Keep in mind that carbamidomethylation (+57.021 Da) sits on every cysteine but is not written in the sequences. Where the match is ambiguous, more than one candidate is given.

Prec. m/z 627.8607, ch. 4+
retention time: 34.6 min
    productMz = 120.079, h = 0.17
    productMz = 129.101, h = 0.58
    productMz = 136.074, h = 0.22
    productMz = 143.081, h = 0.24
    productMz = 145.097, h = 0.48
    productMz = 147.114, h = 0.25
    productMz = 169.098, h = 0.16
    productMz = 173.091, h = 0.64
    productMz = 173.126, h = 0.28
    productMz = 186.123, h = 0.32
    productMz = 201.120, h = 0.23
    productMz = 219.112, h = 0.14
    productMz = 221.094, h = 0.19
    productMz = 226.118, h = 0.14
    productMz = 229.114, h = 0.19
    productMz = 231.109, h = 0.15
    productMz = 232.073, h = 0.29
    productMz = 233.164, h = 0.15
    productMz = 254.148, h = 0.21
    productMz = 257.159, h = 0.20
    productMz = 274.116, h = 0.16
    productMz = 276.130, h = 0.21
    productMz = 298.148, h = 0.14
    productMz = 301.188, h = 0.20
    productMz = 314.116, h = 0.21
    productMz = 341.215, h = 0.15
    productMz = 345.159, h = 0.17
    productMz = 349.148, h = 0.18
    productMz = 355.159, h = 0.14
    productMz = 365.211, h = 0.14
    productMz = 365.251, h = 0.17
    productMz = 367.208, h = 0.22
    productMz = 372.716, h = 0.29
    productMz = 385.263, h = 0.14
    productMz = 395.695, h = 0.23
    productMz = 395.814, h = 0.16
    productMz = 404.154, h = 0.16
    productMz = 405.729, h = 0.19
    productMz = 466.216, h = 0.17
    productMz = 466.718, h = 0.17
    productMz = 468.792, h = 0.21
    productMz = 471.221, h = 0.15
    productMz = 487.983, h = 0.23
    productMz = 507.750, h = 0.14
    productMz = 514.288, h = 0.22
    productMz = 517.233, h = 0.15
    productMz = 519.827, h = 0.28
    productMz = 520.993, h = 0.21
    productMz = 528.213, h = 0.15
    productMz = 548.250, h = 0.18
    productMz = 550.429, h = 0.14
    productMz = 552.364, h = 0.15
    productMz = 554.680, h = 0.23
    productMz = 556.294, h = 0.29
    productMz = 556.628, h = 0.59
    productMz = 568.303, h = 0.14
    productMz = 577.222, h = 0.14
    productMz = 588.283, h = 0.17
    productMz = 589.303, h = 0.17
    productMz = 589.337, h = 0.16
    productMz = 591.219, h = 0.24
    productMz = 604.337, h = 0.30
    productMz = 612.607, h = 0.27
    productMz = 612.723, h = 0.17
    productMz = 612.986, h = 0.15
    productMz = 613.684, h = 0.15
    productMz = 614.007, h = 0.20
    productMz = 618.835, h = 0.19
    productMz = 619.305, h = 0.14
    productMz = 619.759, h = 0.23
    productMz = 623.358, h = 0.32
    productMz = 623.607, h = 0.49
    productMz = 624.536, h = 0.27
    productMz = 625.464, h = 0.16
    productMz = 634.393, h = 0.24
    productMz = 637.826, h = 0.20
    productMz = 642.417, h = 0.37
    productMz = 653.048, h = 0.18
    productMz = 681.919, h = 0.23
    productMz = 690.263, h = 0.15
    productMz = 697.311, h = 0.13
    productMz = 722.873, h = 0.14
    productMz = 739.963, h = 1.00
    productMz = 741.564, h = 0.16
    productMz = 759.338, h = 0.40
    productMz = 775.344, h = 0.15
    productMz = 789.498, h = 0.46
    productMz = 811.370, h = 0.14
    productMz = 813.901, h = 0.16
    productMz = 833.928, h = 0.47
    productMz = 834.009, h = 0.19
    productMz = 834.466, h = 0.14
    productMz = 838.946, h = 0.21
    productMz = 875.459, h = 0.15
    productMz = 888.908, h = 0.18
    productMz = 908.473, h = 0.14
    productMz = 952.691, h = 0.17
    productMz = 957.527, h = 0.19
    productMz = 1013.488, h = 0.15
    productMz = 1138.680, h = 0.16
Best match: TAACLAAGNTVVIKPAQVTPLTALK
Chance of being right: 90%
PTMs: only the fixed ones
Formula: C111H194N30O33S
Mass error: -0.3 ppm
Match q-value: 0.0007
From protein: Cytosolic 10-formyltetrahydrofolate dehydrogenase (ALDH1L1, O75891)
Organism: Homo sapiens
Observed mass: 2507.414 Da
Stretches of unproven order: T1-A2, A3-C4, L5-A6, A7-T10, V12-K14, P15-T19, P20-L24
What each peak is:
739.96 → y14²⁺
173.09 → b2
129.10 → y1-H2O
623.61 → precursor-NH3⁴⁺
145.10 → a2
789.50 → y15²⁺
642.42 → y6
623.36 → precursor-H2O⁴⁺
147.11 → y1
681.92 → y13-NH3²⁺
345.16 → internal ACL
588.28 → b6
404.15 → b4
1138.68 → y11
226.12 → b3-H2O

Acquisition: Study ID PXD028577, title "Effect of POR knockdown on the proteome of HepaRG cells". This sample is of Homo sapiens origin. Proteomic effects of CRISPR/Cas9-mediated POR knockdown in the human hepatic cell line HepaRG were studied. Two independent POR knockdown lines were compared with a vector control line using label-free LC-MS/MS, with three biological replicates each. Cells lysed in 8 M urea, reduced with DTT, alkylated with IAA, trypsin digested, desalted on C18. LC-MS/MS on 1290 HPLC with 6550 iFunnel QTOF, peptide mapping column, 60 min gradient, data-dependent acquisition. The sample: strain: HepaRG; material: differentiated HepaRG cells; genotype: vector control. Proteolytic enzyme: trypsin. The data come from 6550 iFunnel Q-TOF LC/MS.